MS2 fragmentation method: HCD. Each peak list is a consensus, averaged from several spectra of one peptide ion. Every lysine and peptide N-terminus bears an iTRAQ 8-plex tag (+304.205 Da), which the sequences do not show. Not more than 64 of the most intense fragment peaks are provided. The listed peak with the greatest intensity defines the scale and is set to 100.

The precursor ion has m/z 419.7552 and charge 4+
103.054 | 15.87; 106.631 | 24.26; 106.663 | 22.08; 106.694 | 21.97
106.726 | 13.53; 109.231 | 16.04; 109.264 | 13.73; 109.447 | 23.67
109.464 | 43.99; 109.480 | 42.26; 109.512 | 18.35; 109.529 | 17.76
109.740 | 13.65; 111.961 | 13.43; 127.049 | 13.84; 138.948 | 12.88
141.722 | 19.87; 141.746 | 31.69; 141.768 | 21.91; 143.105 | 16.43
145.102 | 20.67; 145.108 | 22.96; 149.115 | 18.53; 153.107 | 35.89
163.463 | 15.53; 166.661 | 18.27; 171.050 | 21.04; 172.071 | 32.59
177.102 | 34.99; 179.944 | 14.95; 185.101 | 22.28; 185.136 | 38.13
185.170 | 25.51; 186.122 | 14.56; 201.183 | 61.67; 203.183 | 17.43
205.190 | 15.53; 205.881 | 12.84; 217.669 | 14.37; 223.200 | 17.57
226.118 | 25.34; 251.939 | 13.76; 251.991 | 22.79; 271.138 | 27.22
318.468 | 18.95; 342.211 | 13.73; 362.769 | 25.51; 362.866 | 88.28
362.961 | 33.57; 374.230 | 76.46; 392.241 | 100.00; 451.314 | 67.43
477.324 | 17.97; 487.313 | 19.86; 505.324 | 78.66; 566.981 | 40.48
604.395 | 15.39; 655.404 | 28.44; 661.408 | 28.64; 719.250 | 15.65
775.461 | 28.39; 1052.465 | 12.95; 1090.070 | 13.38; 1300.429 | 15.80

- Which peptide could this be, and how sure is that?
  {"SIVGNVFGFK": "confident"}

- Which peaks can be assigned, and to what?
  y(1) 451.314; y(3) 655.404; b(1) 392.241; b(2) 505.324; b(3) 604.395; b(4) 661.408; b(5) 775.461; b(2)-H2O 487.313; a(2) 477.324; int VGN 271.138

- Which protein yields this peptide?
  Ribulose bisphosphate carboxylase large chain (rbcL, O03042), residues 119 to 128.

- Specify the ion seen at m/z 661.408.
  The m/z 661.408 peak is b(4), meaning the first 4 residues (SIVG), charge 1+.